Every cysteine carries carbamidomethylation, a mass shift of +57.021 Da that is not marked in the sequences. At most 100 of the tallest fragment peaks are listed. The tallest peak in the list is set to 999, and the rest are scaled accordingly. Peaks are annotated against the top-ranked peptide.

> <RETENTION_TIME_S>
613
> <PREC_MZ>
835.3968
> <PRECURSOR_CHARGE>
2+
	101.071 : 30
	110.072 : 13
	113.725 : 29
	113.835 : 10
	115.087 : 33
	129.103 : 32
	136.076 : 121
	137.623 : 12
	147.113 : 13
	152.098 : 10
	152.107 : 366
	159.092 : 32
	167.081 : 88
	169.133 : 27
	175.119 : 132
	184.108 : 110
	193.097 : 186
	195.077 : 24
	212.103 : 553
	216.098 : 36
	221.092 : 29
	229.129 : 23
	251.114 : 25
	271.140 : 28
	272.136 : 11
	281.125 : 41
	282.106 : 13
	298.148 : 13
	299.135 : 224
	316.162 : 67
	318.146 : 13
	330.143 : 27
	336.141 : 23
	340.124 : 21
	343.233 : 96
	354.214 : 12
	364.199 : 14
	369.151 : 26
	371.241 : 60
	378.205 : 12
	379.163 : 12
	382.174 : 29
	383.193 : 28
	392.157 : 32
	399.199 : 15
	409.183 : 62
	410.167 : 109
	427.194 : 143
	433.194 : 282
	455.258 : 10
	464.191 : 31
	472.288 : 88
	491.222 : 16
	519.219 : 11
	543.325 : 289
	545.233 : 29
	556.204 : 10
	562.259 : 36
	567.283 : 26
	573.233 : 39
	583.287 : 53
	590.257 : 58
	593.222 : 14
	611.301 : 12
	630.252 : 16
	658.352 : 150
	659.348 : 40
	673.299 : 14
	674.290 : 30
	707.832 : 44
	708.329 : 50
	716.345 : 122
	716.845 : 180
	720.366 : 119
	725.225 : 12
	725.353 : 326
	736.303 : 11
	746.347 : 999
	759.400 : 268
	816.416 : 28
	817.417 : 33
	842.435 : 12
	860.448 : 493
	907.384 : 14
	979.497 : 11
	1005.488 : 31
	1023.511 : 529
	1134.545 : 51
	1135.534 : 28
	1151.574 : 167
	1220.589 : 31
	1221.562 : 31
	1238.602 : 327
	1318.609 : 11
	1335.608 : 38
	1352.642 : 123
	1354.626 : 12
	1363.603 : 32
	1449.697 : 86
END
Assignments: 101.071 -> Q immonium | 136.076 -> Y immonium | 175.119 -> y1 | 184.108 -> internal PN-CO | 193.097 -> a2 | 212.103 -> internal PN | 216.098 -> internal SQ | 221.092 -> b2 | 281.125 -> internal PNS-H2O | 299.135 -> internal PNS | 318.146 -> b3 | 330.143 -> internal NSQ | 354.214 -> y2-NH3 | 371.241 -> y2 | 379.163 -> internal SQY | 427.194 -> internal PNSQ | 455.258 -> y3-NH3 | 472.288 -> y3 | 491.222 -> a5 | 519.219 -> b5 | 543.325 -> y4 | 567.283 -> y9-H2O(2+) | 590.257 -> internal PNSQY | 630.252 -> b6-NH3 | 658.352 -> y5 | 716.345 -> y12-H2O(2+) | 716.845 -> y12-NH3(2+) | 725.353 -> y12(2+) | 759.400 -> y6 | 842.435 -> y7-H2O | 860.448 -> y7 | 1023.511 -> y8 | 1134.545 -> y9-NH3 | 1151.574 -> y9 | 1220.589 -> y10-H2O | 1238.602 -> y10 | 1335.608 -> y11-NH3 | 1352.642 -> y11 | 1449.697 -> y12
Call: GYPNSQYTTDATK(cr)R (confidence 0.99)
PTMs: crotonylation on K13; Calculated mass: 1668.7744 Da; Bonds covered: 12 of 13; Source protein: Outer membrane protein assembly factor BamD (bamD, P0AC04); Protein positions: 153-166; Measured neutral mass: 1668.779 Da

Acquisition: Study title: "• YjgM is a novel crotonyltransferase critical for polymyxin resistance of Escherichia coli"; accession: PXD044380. Organism(s): Escherichia coli. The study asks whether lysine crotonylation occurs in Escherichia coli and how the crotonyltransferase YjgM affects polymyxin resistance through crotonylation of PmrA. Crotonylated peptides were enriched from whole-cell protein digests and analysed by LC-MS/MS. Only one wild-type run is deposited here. The sample: material: whole-cell protein; genotype: wild type; extract: crotonyl-lysine peptide enrichment. Cleaved with trypsin. MS2 spectra: HCD, acquired on Q Exactive.